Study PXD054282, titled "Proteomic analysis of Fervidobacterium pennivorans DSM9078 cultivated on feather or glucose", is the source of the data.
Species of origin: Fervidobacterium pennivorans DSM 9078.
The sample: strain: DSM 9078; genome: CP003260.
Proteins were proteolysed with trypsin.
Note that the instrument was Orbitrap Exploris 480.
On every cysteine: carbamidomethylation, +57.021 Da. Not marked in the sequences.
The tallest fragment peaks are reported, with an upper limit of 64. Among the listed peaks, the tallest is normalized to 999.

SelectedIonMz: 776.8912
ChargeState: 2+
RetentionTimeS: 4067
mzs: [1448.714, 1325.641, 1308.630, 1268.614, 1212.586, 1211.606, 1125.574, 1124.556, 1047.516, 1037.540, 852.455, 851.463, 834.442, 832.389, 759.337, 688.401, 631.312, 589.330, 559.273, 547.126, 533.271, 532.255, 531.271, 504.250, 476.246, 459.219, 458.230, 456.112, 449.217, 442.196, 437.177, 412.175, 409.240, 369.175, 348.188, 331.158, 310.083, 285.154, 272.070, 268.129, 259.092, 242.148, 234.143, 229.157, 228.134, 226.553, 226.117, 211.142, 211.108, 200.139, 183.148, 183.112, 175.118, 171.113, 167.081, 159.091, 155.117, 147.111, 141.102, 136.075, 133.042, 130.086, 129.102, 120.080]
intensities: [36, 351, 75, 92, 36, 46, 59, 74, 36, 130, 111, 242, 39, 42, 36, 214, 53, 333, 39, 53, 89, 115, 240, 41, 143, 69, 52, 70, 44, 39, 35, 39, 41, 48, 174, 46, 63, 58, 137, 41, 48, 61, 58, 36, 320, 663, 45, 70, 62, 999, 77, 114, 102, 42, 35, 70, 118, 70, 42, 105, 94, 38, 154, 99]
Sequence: NLGGSSWYVLQNSK
Match probability: 99%
Runners-up: nothing close
Modified residues: none; Molecular formula: C69H105N19O22; Monoisotopic mass: 1551.7682 Da; Error: -0.2 ppm; Matched intensity: 59%; Backbone bonds with an ion: 12 of 13; Termini: one end was not made by the enzyme
What each peak is:
  129.102 y1-H2O
  130.086 y1-NH3
  136.075 Y immonium
  147.111 y1
  159.091 W immonium
  171.113 LG internal
  200.139 a2
  211.108 b2-NH3
  228.134 b2
  234.143 y2
  242.148 LQ internal
  268.129 b3-NH3
  285.154 b3
  331.158 y3-NH3
  348.188 y3
  412.175 b5-NH3
  449.217 WYV internal
  458.230 y4-H2O
  459.219 y4-NH3
  476.246 y4
  589.330 y5
  688.401 y6
  834.442 y7-NH3
  851.463 y7
  1037.540 y8
  1124.556 y9
  1211.606 y10
  1268.614 y11
  1308.630 y12-NH3
  1325.641 y12